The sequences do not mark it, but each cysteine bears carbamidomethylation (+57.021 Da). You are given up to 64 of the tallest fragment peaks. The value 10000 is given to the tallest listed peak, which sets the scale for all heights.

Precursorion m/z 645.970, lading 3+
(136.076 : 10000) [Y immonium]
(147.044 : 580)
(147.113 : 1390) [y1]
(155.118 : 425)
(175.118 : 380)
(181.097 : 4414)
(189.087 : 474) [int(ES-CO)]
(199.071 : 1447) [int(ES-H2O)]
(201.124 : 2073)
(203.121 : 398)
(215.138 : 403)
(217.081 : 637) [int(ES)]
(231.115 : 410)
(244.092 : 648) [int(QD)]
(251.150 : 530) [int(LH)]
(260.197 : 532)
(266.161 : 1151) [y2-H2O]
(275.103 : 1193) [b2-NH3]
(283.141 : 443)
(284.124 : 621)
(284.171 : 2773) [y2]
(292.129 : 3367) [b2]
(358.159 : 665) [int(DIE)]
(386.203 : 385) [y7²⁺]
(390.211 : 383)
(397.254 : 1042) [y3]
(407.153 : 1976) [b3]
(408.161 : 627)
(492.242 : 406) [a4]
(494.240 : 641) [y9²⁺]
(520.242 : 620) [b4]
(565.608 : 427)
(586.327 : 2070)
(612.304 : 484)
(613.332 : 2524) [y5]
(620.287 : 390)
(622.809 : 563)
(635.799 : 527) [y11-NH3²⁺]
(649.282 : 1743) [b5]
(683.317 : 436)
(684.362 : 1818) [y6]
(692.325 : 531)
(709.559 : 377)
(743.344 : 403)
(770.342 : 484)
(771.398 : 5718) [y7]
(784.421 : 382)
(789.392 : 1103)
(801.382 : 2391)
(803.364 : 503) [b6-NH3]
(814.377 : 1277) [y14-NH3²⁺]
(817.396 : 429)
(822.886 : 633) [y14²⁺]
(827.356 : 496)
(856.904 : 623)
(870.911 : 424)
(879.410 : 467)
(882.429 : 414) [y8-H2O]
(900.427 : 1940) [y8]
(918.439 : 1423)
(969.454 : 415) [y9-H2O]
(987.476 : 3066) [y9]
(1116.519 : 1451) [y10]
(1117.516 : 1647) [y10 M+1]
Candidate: YQDIEK[Carbamyl]ESESASELHK (moderate); alternatively [Carbamyl]-YQDIEKESESASELHK (very low)
These differ only in where the modification sits.
Source protein: Chromodomain-helicase-DNA-binding protein 1-like (CHD1L, Q86WJ1)
Protein positions: 237-252
Organism: Homo sapiens
Precursor neutral mass: 1934.888 Da

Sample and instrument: The sample originates from Homo sapiens. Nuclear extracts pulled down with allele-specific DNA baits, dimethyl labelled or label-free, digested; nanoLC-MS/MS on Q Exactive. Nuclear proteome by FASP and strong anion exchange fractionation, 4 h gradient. Experimental condition: strain: LoVo. Digestion enzyme: trypsin. Precursors were fragmented using HCD.